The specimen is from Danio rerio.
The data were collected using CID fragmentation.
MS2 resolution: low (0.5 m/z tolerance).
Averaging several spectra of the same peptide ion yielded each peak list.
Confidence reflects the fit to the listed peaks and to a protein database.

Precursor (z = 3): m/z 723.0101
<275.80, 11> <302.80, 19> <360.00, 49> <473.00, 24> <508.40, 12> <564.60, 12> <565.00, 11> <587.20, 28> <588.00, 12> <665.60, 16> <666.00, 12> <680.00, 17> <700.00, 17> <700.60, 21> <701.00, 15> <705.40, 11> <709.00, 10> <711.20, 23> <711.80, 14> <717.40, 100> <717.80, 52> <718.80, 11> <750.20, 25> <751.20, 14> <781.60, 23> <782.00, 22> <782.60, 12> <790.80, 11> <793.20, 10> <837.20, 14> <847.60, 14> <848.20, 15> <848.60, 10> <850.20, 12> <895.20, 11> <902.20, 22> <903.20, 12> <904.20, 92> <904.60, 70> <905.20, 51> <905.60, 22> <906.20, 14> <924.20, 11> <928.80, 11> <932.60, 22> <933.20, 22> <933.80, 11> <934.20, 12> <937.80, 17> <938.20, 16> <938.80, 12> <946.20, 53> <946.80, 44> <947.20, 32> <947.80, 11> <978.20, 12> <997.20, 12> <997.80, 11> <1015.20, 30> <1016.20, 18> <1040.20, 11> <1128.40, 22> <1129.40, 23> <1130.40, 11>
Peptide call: DC[+57.0215]PVDMALLLDSSYNIGQR (very strong)
Mods: carbamidomethylation on C2; Chemical formula: C91H147N25O32S2; Monoisotopic mass: 2166.0085 Da; Intensity explained: 36%; Cleavages seen: 10 of 18; Residues the ladder does not order: D1-C2, P3-L8, G17-R19
Annotation: 275.80 (b_2), 360.00 (y_3), 473.00 (y_4), 508.40 (b_9++), 564.60 (b_10++), 587.20 (y_5), 665.60 (b_12++), 700.00 (b_6-H2O or b_13-H2O++), 750.20 (y_6), 751.20 (y_6 iso1), 790.80 (y_14++ or b_14++), 837.20 (y_7), 847.60 (b_15++), 902.20 (b_8), 903.20 (b_8 iso1), 904.20 (b_16++), 924.20 (y_8), 946.20 (y_17++), 1015.20 (b_9), 1016.20 (b_9 iso1), 1128.40 (b_10)